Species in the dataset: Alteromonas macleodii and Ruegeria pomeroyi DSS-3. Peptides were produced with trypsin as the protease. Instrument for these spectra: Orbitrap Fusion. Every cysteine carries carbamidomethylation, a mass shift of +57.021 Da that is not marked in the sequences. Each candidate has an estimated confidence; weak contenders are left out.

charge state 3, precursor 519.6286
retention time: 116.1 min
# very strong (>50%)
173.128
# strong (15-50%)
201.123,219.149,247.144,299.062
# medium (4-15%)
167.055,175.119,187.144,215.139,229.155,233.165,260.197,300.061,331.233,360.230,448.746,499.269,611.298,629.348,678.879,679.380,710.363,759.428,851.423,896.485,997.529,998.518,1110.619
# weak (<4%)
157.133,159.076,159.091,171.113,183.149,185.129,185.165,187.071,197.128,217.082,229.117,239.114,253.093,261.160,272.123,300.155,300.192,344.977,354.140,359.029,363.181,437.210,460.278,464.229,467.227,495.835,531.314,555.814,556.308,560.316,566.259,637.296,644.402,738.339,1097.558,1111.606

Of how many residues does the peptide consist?
Peptide length = 14 residues.

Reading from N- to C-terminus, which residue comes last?
The residue is lysine (K).

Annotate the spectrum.
y2 260.197, y3 331.233, y4 460.278, y5 531.314, y6 644.402, y7 759.428, y8 896.485, y8++ 448.746, y9 997.529, y9++ 499.269, y10 1110.619, y10++ 555.814, y11++ 629.348, y12++ 678.879, b2 201.123, b3 300.192, a2 173.128, internal-IA-CO 157.133, internal-IA 185.129, internal-IT-CO 187.144, internal-IT-H2O 197.128, internal-IT 215.139, internal-VF-CO 219.149, internal-DI 229.117, internal-FI-CO 233.165, internal-TH 239.114, internal-VF 247.144, internal-HD 253.093, internal-FI 261.160, internal-AEA 272.123, internal-DIA 300.155, internal-THD 354.140, internal-IVF 360.230, internal-ITHD 467.227, y12++ isotope 679.380

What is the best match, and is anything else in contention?
SIVFITHDIAEALK
Est. probability: 99%

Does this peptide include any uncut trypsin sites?
The peptide contains none.

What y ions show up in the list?
y2, y3, y4, y5, y6, y7, y8, y9, y10, y11 and y12.